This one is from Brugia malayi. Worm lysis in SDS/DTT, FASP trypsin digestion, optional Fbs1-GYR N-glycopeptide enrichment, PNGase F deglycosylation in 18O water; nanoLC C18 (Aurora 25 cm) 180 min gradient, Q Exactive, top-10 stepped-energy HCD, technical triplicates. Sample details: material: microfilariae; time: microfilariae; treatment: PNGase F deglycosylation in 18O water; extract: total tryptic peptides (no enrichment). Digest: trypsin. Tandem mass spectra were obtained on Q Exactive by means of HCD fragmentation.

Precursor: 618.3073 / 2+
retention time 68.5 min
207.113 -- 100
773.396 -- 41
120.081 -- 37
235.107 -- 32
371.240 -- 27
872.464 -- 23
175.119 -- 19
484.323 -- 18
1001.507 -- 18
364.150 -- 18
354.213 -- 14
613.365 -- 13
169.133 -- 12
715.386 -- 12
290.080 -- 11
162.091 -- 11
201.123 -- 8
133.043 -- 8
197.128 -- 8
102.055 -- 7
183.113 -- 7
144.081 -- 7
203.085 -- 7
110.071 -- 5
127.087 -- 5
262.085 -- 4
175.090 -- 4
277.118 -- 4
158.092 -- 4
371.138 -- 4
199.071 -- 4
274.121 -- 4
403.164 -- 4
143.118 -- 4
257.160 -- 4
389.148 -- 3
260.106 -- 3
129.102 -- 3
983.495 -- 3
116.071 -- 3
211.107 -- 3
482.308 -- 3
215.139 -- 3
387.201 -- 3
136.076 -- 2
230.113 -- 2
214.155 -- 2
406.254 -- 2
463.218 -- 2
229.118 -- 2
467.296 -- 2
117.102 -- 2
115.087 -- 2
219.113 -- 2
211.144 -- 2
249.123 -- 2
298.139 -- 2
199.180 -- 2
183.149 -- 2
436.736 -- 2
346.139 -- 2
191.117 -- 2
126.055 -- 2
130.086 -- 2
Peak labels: 175.119: y1; 371.240: y3; 484.323: y4; 613.365: y5; 773.396: y6; 387.201: y6^2+; 872.464: y7; 436.736: y7^2+; 1001.507: y8; 235.107: b2; 364.150: b3; 463.218: b4; 158.092: y1-NH3; 257.160: y2-NH3; 354.213: y3-NH3; 467.296: y4-NH3; 983.495: y8-H2O; 346.139: b3-H2O; 207.113: a2; 169.133: PV-CO internal; 183.149: LP-CO internal; 197.128: PV internal; 201.123: EV-CO internal; 211.107: EV-H2O internal; 211.144: LP internal; 229.118: EV internal; 249.123: FE-CO internal; 260.106: VC[Carbamidomethyl] internal; 262.085: C[Carbamidomethyl]E-CO internal; 277.118: FE internal; 290.080: C[Carbamidomethyl]E internal; 371.138: EVC[Carbamidomethyl]-H2O internal; 389.148: EVC[Carbamidomethyl] internal; 403.164: C[Carbamidomethyl]EL internal; 102.055: imm(E); 120.081: imm(F); 133.043: imm(C(cam))
Possible peptides:
1) SFEVC[Carbamidomethyl]ELPVR (confidence 0.99)
Formula: C54H86N14O17S; Intensity explained: 82%; Bonds covered: 7 of 9; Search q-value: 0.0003; Protein: Beta'-coat protein (Bma-copb-2, A0A0H5SR49); Protein positions: 52-61; Protein's organism: Brugia malayi; Measured neutral mass: 1234.600 Da